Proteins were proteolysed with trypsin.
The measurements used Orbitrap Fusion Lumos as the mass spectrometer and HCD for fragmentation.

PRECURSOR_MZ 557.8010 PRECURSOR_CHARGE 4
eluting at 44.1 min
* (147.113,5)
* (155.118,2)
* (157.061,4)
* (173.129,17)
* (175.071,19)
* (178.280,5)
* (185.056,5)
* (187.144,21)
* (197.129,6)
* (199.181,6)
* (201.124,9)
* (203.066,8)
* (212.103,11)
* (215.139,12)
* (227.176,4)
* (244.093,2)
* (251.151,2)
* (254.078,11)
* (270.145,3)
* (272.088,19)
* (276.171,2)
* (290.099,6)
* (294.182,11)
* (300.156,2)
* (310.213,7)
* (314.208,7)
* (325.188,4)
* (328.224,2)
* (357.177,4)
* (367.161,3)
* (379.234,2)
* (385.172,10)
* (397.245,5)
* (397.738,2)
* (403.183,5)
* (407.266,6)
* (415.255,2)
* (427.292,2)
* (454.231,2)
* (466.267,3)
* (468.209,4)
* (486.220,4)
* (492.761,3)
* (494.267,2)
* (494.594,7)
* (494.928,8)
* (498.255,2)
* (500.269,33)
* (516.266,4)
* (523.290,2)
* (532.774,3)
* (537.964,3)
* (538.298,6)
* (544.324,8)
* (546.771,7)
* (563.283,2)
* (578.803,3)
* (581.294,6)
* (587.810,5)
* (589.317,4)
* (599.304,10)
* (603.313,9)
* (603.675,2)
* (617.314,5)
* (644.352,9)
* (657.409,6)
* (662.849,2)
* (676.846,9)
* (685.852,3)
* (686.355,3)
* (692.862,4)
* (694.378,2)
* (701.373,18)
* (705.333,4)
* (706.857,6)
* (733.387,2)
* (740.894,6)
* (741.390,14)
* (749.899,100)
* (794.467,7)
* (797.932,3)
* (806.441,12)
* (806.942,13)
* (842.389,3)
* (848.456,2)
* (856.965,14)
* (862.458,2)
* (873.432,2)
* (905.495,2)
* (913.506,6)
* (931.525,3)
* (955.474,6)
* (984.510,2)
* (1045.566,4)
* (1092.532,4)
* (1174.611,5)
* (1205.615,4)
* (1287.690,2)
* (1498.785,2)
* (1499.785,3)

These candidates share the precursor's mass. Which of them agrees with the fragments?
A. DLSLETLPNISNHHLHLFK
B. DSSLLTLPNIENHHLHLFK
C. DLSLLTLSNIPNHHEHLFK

B: DSSLLTLPNIENHHLHLFK.

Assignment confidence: 0.99
Fragment annotation: 147.11: y1, 173.13: internal-SL-CO, 175.07: a2, 185.06: b2-H2O, 187.14: internal-LT-CO, 197.13: internal-LT-H2O, 199.18: internal-LL-CO, 201.12: internal-SL, 203.07: b2, 212.10: internal-PN, 215.14: internal-LT, 227.18: internal-LL, 244.09: internal-EN, 251.15: internal-HL, 272.09: b3-H2O, 276.17: y2-H2O, 290.10: b3, 294.18: y2, 310.21: internal-LLT-H2O, 314.21: internal-SLL, 325.19: internal-LPN, 328.22: internal-LLT, 357.18: internal-NIE, 385.17: b4-H2O, 397.74: y6 2+, 403.18: b4, 407.27: y3, 415.26: internal-SLLT, 454.23: internal-PNIE, 466.27: y7 2+, 498.26: b5-H2O, 500.27: y12 3+, 516.27: b5, 523.29: y8 2+, 537.96: y13 3+, 544.32: y4, 578.80: y9-H2O 2+, 587.81: y9 2+, 589.32: a6, 599.30: b6-H2O, 617.31: b6, 644.35: y10 2+, 657.41: y5, 692.86: y11-NH3 2+, 701.37: y11 2+, 705.33: internal-PNIENH, 740.89: y12-H2O 2+, 741.39: y12-NH3 2+, 749.90: y12 2+, 794.47: y6, 797.93: y13-NH3 2+, 806.44: y13 2+, 806.94: y13 2+ 13C, 848.46: y14-NH3 2+, 856.97: y14 2+, 913.51: y15 2+, 931.53: y7, 1045.57: y8, 1174.61: y9, 1287.69: y10, 1498.79: y12, 1499.79: y12 13C